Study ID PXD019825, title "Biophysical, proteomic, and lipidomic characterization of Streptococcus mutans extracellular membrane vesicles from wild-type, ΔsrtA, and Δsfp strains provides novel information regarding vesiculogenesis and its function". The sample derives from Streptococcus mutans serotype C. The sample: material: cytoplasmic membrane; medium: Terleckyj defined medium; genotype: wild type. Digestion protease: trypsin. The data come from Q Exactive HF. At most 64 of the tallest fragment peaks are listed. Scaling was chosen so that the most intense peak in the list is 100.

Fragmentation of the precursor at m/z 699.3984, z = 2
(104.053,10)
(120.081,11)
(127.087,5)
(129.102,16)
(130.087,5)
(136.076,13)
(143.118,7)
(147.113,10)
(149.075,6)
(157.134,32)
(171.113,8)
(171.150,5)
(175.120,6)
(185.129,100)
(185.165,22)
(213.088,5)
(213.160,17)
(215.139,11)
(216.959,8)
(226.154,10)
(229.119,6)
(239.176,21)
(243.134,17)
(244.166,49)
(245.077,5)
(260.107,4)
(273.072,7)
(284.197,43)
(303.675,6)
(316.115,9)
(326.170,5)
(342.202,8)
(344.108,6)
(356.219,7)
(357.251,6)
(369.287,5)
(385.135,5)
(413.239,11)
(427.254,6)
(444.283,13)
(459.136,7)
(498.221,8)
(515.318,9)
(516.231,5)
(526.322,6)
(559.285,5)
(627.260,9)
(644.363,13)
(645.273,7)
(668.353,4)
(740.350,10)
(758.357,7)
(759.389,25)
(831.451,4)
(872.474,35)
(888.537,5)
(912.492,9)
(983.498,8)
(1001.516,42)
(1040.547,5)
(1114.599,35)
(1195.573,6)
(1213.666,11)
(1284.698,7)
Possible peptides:
1. IAVLEIDEASLPK, probability 0.99
Mods: none
Chemical formula: C63H108N14O21
Monoisotopic mass: 1396.7813 Da
Precursor mass error: +0.6 ppm
Share of listed intensity explained: 73%
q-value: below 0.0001
Protein: Lipid II isoglutaminyl synthase (glutamine-hydrolyzing) subunit MurT (murT, A0AAX1K405)
Neutral mass: 1396.782 Da
Residues whose order the peaks leave open: none
Fragment matches: 185.129 is b2; 244.166 is y2; 284.197 is b3; 1001.516 is y9; 872.474 is y8; 1114.599 is y10; 157.134 is a2; 759.389 is y7; 185.165 is int. VL-28; 243.134 is int. LE; 213.160 is int. VL; 129.102 is y1-18; 644.363 is y6; 444.283 is y4; 413.239 is int. AVLE; 1213.666 is y11; 215.139 is int. LE-28; 147.113 is y1; 226.154 is y2-18; 515.318 is y5; 316.115 is int. DEA; 342.202 is int. VLE; 983.498 is y9-18; 171.113 is int. AV; 1284.698 is y12; 143.118 is int. AV-28; 356.219 is int. LEI; 357.251 is y3; 526.322 is b5; 229.119 is int. ID; 427.254 is y4-17; 130.087 is y1-17; 245.077 is int. DE